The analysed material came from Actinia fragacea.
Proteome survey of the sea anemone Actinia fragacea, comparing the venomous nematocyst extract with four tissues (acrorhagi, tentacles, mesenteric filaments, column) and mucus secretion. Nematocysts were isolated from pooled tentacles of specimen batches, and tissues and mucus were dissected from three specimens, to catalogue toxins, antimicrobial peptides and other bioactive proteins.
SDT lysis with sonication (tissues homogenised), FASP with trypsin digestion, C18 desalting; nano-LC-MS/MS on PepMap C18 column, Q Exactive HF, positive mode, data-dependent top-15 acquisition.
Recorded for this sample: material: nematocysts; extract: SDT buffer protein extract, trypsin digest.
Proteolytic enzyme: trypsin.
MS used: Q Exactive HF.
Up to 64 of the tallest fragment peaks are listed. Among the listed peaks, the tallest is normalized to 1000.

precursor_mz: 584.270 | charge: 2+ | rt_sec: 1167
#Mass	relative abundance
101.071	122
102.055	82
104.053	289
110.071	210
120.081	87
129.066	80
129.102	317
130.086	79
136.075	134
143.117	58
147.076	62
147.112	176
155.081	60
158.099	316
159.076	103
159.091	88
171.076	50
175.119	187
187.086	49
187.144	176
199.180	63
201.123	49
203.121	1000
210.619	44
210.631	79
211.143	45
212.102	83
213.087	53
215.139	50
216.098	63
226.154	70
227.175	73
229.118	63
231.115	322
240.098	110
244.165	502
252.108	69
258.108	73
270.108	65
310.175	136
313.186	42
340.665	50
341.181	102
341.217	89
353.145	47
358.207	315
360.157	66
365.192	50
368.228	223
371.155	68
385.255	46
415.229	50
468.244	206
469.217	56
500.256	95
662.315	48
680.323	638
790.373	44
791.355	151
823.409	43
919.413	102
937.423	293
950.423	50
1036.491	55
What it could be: {"MVEQPDGTYK": "99%"}
Cleavages seen: 7 of 9 | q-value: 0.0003 | From protein: Splicing factor 3B subunit 3 (LOC116300585, A0A6P8I9Q4) | Observed mass: 1166.525 Da
Fragment matches:
- y1, 147.112
- y2, 310.175
- y4, 468.244
- y6, 680.323
- y6++, 340.665
- y8, 937.423
- y8++, 469.217
- y9, 1036.491
- b2, 231.115
- b3, 360.157
- y1-H2O, 129.102
- y1-NH3, 130.086
- y6-H2O, 662.315
- y7-H2O, 790.373
- y7-NH3, 791.355
- y8-H2O, 919.413
- a2, 203.121
- int(GT), 159.076
- int(VE-CO), 201.123
- int(PD), 213.087
- int(VE), 229.118
- int(EQ-H2O), 240.098
- int(EQ), 258.108
- int(PDG), 270.108
- int(PDGT), 371.155
- immonium Q, 101.071
- immonium E, 102.055
- immonium M, 104.053
- immonium Y, 136.075